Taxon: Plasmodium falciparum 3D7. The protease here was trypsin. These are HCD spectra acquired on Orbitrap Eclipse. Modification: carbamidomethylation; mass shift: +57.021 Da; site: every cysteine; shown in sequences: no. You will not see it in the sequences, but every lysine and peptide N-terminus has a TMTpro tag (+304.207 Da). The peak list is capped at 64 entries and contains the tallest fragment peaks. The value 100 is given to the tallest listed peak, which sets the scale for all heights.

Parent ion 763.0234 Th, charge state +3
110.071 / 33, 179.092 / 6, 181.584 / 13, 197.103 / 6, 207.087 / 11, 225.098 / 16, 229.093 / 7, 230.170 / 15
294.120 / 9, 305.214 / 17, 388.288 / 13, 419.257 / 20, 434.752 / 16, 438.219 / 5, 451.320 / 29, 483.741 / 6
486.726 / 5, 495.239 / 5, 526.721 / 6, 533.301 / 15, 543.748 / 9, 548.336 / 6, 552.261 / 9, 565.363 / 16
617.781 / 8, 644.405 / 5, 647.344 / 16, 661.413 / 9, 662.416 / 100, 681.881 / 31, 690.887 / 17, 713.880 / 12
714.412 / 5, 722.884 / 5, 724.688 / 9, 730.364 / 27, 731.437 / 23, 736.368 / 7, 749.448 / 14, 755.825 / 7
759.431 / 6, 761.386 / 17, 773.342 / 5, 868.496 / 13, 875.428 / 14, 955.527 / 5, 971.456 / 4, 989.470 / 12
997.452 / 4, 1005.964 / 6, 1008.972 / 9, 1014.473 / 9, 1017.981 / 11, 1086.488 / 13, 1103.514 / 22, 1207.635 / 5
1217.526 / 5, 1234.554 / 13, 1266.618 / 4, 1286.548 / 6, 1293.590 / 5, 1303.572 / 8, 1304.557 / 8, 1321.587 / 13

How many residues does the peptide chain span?
Residues: 14.

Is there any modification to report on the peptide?
Yes, namely phosphorylation on S11.

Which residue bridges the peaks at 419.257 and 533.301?
The residue matching the gap of 114.044 is asparagine (N), residue mass 114.043.

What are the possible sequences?
NNNNNNNMSHS[Phospho]PNK
Chance of being right: 99%

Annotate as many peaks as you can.
* 662.416 = y3
* 110.071 = H immonium
* 451.320 = y1
* 730.364 = precursor-98^3
* 731.437 = y4-98
* 1103.514 = b7
* 419.257 = b1
* 305.214 = tag ion
* 761.386 = b4
* 647.344 = b3
* 434.752 = y5-98^2
* 225.098 = int(SH)
* 565.363 = y2
* 533.301 = b2
* 875.428 = b5
* 868.496 = y5-98
* 1086.488 = b7-17
* 1234.554 = b8
* 1321.587 = b9
* 989.470 = b6
* 207.087 = int(SH-18)
* 1304.557 = b9-17
* 1303.572 = b9-18
* 229.093 = int(NN)
* 548.336 = y2-17
* 197.103 = int(SH-28)
* 483.741 = y5^2
* 1217.526 = b8-17
* 955.527 = y6-98
* 1293.590 = a9
* 644.405 = y3-18
* 971.456 = b6-18

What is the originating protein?
ADP-ribosylation factor GTPase-activating protein, putative (PF3D7_0526200.1, C0H4G3), residues 369 to 382; number of other genes with the same peptide: 1.

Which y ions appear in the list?
y1, y2, y3 and y5.

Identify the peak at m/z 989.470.
The peak at m/z 989.470 comes from b6, that is, the first 6 residues (NNNNNN), charge 1+.

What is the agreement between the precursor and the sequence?
The calculated m/z equals 763.0225; accordingly, the error equals +1.1 ppm.